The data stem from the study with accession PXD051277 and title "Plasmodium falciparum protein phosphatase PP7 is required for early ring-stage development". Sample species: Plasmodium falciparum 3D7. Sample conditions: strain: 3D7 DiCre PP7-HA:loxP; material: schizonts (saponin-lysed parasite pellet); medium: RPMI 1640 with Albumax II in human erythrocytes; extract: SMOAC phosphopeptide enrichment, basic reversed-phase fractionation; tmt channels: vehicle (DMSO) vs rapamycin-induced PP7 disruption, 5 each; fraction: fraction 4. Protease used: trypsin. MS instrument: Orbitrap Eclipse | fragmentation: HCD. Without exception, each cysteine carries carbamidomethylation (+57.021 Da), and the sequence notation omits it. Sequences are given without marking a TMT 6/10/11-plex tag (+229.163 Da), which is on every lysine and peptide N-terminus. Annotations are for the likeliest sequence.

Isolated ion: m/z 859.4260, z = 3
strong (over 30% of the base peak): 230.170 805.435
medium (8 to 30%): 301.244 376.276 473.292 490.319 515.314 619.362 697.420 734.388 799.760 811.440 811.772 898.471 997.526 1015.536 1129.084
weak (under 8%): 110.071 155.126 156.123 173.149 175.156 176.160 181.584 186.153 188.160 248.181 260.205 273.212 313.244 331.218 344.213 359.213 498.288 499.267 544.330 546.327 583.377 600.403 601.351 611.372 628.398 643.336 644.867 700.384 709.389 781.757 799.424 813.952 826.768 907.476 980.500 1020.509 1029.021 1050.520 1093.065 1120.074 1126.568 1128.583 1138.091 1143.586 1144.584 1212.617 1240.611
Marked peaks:
ion	m/z
y1 +K	376.276
y2 +N	490.319
y3 +E	619.362
y4 +D	734.388
y5(2+) +K	546.327
b1 +E	359.213
b2 +R	515.314
b3 +I	628.398
y2-NH3	473.292
y3-H2O	601.351
b2-NH3	498.288
b3-NH3	611.372
b4-H3PO4	697.420
b7-H3PO4	997.526
b7-H3PO4(2+)	499.267
b8-H3PO4	1126.568
b9-H3PO4	1240.611
a1	331.218
a3	600.403
precursor-H3PO4(3+)	826.768
whole tag	230.170
Assignment: ERIS(+79.97)NADENM(+15.99)KDENK
Certainty: confident
Mods: phosphorylation on S4 and oxidation on M10 | Bond coverage: 8 of 14 | Species: Plasmodium falciparum